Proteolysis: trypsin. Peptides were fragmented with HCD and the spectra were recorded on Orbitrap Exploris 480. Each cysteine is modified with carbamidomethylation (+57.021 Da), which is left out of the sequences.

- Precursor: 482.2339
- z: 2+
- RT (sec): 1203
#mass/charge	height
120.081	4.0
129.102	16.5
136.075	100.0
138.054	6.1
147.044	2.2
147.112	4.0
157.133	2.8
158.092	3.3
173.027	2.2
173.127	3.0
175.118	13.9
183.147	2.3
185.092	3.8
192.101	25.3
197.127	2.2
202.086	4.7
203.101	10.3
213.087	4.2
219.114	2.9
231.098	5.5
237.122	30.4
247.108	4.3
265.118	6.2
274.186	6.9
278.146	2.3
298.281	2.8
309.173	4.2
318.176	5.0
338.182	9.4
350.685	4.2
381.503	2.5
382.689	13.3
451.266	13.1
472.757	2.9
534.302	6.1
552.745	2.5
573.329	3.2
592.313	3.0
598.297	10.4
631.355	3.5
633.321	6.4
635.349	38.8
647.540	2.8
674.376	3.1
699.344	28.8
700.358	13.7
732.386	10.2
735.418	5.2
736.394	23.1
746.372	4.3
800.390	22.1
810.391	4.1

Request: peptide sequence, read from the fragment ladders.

The precursor at m/z 482.2339 with charge 2+ has a neutral mass of 962.453 Da.

Reading from the C-terminal end, the y series starts at water plus a proton (19.018):
y1 175.118: +156.100 = R
y2 338.182: +163.064 = Y
y3 451.266: +113.084 = L/I
y4 598.297: +147.031 = M(+15.99)
y5 699.344: +101.047 = T
y6 800.390: +101.046 = T
MH+ - last y ion: 163.07 = Y

The match is the peptide YTTM[Oxidation]IYR. Its calculated mass is 962.453 Da. Telling L from I takes more than these masses.

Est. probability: 99%
Ion assignments: 136.075 Y immonium; 158.092 y1-NH3; 175.118 y1; 185.092 int(TT-H2O); 203.101 int(TT); 237.122 a2; 247.108 b2-H2O; 265.118 b2; 338.182 y2; 451.266 y3; 534.302 y4-CH4SO; 598.297 y4; 635.349 y5-CH4SO; 699.344 y5; 736.394 y6-CH4SO; 800.390 y6